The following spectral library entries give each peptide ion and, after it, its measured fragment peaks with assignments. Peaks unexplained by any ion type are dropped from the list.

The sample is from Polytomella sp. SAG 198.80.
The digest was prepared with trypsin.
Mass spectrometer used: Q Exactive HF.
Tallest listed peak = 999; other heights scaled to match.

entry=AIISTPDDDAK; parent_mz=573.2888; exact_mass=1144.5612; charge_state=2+
m/z | intensità | assegnazione
:--- | :--- | :---
129.102 | 86 | y_1-H2O
157.134 | 135 | a_2
185.128 | 104 | b_2
201.123 | 47 | y_2-NH3
218.151 | 45 | y_2
333.176 | 45 | y_3
443.140 | 224 | int. PDDD
448.203 | 109 | y_4
514.175 | 68 | int. PDDDA
660.283 | 999 | y_6
761.328 | 251 | y_7
830.354 | 87 | y_8-H2O
848.363 | 815 | y_8
961.444 | 541 | y_9
$$$$
Probability correct: 0.99

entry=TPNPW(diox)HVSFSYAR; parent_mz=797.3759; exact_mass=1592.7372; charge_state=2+
m/z | intensità | assegnazione
:--- | :--- | :---
120.081 | 54 | immonium F
641.303 | 259 | y_10²⁺
689.811 | 58 | y_11-NH3²⁺
698.328 | 59 | y_11²⁺
730.349 | 364 | y_6
788.368 | 45 | precursor-H2O²⁺
829.416 | 313 | y_7
864.389 | 52 | b_7
951.435 | 134 | b_8
966.479 | 384 | y_8
1167.517 | 276 | b_10-H2O
1184.548 | 120 | y_9
1281.597 | 999 | y_10
1395.640 | 351 | y_11
$$$$
Probability correct: 0.90

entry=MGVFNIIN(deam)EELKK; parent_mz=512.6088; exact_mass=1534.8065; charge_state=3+
m/z | intensità | assegnazione
:--- | :--- | :---
120.081 | 165 | immonium F
129.102 | 111 | y_1-H2O
275.207 | 86 | y_2
288.137 | 77 | b_3
388.292 | 58 | y_3
646.380 | 127 | y_5
662.334 | 183 | b_6
761.406 | 947 | y_6
874.490 | 999 | y_7
987.564 | 462 | y_8
$$$$
Probability correct: 0.99